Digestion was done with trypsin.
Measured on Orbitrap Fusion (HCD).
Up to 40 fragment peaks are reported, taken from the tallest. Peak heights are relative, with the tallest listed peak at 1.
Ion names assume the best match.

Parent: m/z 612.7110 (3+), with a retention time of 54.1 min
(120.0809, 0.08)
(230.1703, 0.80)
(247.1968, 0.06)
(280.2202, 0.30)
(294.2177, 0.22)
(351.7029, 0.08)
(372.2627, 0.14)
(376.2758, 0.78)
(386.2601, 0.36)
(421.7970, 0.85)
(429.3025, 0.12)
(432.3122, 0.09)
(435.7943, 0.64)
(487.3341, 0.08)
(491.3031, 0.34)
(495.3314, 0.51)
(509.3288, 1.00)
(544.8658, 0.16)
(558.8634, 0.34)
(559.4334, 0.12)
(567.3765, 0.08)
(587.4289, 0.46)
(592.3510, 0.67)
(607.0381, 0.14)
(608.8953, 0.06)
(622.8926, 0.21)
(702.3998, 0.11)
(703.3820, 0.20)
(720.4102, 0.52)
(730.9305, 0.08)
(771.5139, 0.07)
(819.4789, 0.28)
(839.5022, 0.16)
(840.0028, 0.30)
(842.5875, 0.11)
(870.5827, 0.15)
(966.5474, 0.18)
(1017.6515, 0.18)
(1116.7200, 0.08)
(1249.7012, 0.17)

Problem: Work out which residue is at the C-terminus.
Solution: Lysine, K.

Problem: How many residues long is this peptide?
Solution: Number of residues: 10.

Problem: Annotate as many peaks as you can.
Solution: 376.2758 y1 +K[TMT6plex], 491.3031 y2 +D, 592.3510 y3 +T, 720.4102 y4 +Q, 819.4789 y5 +V, 966.5474 y6 +F, 1249.7012 y9 +PSV, 587.4289 b1 +[TMT6plex]-K[TMT6plex], 294.2177 b1^2, 771.5139 b3 +PS, 386.2601 b3^2, 870.5827 b4 +V, 435.7943 b4^2, 1017.6515 b5 +F, 509.3288 b5^2, 1116.7200 b6 +V, 558.8634 b6^2, 622.8926 b7^2 +Q, 730.9305 b9^2 +TD, 702.3998 y4-H2O, 703.3820 y4-NH3, 351.7029 y4-H2O^2, 559.4334 a1, 842.5875 a4, 607.0381 precursor-NH3^3, 120.0809 imm F, 230.1703 intact tag

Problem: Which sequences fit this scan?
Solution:
* [TMT6plex]-K[TMT6plex]PSVFVQTDK[TMT6plex]	confident, 99%

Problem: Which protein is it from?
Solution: CD109 antigen (Tep2, Q9NFV7), residues 113 to 122 (shared; other genes: 1).

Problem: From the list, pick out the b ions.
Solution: b1, b3, b4, b5, b6, b7 and b9.

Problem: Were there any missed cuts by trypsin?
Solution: None were missed.